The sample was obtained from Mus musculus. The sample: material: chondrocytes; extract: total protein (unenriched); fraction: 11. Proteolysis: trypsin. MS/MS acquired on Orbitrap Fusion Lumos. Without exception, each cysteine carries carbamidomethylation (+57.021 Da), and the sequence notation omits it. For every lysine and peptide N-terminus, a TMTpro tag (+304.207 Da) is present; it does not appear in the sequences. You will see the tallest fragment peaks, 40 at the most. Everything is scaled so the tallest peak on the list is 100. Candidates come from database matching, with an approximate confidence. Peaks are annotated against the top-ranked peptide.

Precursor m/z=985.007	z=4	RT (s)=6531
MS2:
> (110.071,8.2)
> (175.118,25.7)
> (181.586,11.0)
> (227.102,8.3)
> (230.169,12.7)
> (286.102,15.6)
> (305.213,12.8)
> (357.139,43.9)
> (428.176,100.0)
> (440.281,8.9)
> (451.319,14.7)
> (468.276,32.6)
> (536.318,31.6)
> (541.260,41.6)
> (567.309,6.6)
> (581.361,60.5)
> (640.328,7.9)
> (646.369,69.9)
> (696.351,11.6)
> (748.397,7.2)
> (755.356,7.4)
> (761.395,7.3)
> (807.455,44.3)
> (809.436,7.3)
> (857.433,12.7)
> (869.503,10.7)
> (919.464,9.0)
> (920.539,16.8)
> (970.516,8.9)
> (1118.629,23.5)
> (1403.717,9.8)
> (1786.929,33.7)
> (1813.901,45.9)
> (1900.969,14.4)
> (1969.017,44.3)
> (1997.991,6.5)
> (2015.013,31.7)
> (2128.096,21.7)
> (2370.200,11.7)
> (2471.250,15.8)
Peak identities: {"y1 +R": 175.118, "y4 +TFI": 536.318, "y6 +PD": 748.397, "y9 +ITR": 1118.629, "y15": 1786.929, "y16 +N": 1900.969, "y17 +N": 2015.013, "y18 +I": 2128.096, "y20 +NQ": 2370.200, "y21 +T": 2471.250, "y24^3+ +DGL": 919.464, "b1 +Y": 468.276, "b2 +L": 581.361, "b4 +PE": 807.455, "b5 +I": 920.539, "y17-NH3": 1997.991, "a1": 440.281, "PE internal": 227.102, "whole tag": 305.213}
Leading candidate: YLPEIM[Oxidation]NDGLTNQINNPEVEVDITRPDTFIR, probability 0.99
Modifications: oxidation on M6
Theoretical neutral mass: 3935.9900 Da
Matched intensity: 46%
Bond coverage: 15 of 30
From protein: Glypican-6 (Gpc6, Q9R087)
Protein's organism: Mus musculus
Neutral mass: 3935.999 Da